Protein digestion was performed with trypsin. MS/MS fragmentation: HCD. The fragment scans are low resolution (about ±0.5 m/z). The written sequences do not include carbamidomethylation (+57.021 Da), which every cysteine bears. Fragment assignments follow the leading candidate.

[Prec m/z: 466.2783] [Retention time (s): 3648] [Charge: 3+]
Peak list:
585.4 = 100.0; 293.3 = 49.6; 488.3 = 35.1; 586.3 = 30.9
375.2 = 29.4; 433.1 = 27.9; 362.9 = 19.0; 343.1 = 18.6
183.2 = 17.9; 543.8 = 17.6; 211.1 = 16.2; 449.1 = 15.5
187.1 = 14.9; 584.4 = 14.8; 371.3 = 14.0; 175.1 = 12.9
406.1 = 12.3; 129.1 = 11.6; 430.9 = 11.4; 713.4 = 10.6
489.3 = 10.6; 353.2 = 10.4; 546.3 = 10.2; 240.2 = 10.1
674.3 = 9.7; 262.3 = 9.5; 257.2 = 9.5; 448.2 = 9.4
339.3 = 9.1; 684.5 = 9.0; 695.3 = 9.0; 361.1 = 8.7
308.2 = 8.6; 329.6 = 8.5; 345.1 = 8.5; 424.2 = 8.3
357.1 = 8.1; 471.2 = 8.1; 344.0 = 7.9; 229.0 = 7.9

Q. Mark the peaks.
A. 175.1: y1, 262.3: y2, 375.2: y3, 488.3: y4, 585.4: y5, 293.3: y5^2, 684.5: y6, 471.2: b4, 584.4: b5, 713.4: b6, 187.1: a2, 343.1: b3 or y6^2, 357.1: b6^2 or y3-18, 489.3: y4 M+1, 586.3: y5 M+1

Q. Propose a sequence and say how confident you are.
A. TLQQLEVPLISR
Posterior probability: 0.99
Next best: none

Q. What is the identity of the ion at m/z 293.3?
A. m/z 293.3 = y5^2; the last 5 residues (PLISR), charge 2+.